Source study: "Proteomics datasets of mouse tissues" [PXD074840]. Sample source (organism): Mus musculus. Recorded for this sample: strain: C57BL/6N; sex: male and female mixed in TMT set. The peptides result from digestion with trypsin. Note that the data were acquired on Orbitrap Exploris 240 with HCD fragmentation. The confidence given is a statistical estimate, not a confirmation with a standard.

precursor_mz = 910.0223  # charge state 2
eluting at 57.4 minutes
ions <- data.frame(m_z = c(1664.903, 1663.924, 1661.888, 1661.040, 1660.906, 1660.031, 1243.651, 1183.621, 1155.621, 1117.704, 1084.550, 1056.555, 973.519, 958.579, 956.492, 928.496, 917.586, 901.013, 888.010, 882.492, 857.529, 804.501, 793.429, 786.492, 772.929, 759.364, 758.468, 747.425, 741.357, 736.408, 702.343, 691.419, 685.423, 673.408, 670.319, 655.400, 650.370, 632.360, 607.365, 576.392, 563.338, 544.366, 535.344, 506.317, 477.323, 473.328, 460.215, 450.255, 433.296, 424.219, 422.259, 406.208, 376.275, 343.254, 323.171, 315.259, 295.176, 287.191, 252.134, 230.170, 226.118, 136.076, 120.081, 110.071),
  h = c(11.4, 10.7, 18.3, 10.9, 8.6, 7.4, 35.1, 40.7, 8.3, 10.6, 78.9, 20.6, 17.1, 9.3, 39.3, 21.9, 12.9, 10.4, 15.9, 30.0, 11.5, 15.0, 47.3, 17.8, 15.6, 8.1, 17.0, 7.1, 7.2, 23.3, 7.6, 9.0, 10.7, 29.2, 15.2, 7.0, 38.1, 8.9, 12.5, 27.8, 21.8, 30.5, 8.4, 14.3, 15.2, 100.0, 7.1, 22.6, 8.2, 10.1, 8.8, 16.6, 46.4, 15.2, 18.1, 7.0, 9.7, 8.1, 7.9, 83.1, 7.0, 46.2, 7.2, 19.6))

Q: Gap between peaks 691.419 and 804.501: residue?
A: With a residue mass of 113.084, leucine or isoleucine (L/I) matches the gap of 113.082.

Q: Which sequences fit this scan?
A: TSDRLETVILDVTK[+229.1629] - very strong, 99%

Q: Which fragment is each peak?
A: 376.275 (y1), 477.323 (y2), 576.392 (y3), 691.419 (y4), 804.501 (y5), 917.586 (y6), 1117.704 (y8), 758.468 (y11^2), 460.215 (b4), 702.343 (b6), 1243.651 (b11), 673.408 (y4-H2O), 786.492 (y5-H2O), 901.013 (precursor-H2O^2), 230.170 (cleaved tag)

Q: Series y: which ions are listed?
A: y1, y2, y3, y4, y5, y6, y8 and y11.

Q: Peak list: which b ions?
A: b4, b6 and b11.

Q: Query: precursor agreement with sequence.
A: 0.0 ppm, based on a calculated m/z of 910.0223.

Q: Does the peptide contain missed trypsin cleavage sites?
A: Total missed: 1 (after R4).